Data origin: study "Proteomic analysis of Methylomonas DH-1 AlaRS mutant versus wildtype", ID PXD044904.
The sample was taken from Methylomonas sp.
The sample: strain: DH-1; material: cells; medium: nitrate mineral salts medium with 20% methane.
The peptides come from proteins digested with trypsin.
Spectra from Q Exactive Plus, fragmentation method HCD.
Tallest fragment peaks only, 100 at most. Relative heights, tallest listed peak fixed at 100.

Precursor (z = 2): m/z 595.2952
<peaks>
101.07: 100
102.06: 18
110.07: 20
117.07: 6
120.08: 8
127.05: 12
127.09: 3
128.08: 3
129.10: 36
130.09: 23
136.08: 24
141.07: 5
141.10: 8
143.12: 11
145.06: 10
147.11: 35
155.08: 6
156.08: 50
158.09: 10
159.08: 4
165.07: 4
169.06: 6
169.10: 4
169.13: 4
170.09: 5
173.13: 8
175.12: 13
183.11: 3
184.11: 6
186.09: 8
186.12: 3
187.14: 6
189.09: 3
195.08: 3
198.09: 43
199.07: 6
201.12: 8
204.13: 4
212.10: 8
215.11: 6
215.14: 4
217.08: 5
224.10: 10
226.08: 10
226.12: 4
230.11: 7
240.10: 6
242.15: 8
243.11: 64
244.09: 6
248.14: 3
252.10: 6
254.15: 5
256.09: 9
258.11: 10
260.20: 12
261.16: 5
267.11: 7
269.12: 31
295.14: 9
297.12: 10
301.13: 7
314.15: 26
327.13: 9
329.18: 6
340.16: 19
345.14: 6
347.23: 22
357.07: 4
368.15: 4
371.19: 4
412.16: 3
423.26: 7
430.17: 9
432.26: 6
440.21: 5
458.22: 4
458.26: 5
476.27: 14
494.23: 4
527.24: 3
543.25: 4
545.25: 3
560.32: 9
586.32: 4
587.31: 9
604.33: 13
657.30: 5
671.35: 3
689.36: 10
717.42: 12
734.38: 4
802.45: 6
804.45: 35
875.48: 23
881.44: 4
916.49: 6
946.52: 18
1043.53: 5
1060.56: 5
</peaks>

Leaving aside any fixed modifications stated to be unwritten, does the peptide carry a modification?
No modifications to list.

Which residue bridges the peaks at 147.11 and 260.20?
Between the peaks lies a gap of 113.09, matching leucine or isoleucine (L/I), for which the residue mass is 113.08.

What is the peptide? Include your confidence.
  GSENIEHYLK (prob. 99%)

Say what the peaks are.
[(102.06, "immonium E"), (110.07, "immonium H"), (117.07, "a2"), (127.05, "b2-H2O"), (129.10, "y1-H2O"), (130.09, "y1-NH3"), (136.08, "immonium Y"), (145.06, "b2"), (147.11, "y1"), (256.09, "b3-H2O"), (260.20, "y2"), (423.26, "y3"), (560.32, "y4"), (671.35, "y5-H2O"), (689.36, "y5"), (802.45, "y6"), (916.49, "y7")]